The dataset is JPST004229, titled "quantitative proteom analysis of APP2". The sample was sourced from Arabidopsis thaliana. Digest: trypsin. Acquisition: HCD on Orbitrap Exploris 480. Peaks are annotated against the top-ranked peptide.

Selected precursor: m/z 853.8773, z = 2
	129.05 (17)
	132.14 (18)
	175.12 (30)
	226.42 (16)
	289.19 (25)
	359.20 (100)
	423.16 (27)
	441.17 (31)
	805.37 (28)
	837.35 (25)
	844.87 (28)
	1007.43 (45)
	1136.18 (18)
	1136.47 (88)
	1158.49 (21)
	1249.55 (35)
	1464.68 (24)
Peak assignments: y1 175.12, y3 359.20, b4-NH3 441.17, y7 805.37, precursor-H2O^2 844.87, y9 1007.43, y10 1136.47, y11 1249.55
Sequence: QNSQIESDTTEDPSR (strong)
Mods: none; Elemental formula: C66H107N21O32; Theoretical neutral mass: 1705.7391 Da; Mass error: +0.6 ppm; Peptide ends: one end was not made by the enzyme; Order not shown by the fragments: Q1-Q4, S7-D8, T9-D12, P13-S14